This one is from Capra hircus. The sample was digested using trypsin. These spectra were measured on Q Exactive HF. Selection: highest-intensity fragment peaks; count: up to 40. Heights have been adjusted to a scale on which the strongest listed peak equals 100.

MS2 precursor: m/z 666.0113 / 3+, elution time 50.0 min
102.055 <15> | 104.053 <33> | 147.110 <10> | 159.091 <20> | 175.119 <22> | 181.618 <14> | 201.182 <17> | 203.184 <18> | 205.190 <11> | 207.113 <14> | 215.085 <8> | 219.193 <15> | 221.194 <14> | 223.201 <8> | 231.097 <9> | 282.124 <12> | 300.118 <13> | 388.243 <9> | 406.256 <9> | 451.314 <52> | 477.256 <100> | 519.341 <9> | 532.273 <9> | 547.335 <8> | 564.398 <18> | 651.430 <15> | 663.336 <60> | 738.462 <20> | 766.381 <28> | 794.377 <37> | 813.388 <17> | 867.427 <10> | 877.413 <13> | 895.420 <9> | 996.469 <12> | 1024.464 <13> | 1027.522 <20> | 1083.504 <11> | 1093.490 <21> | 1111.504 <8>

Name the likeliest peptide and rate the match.
1) (+304.21)-D(+57.02)WMTESFSSLK(+304.21) (confidence 90%)

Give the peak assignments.
imm(E) (102.055), imm(M) (104.053), imm(W) (159.091), TE internal (231.097), y1 (451.314), b1 (477.256), y2 (564.398), y3 (651.430), b2 (663.336), y4 (738.462), a3 (766.381), b3 (794.377), a4 (867.427), b4-H2O (877.413), b4 (895.420), a5 (996.469), b5 (1024.464), a6 (1083.504), b6-H2O (1093.490), b6 (1111.504)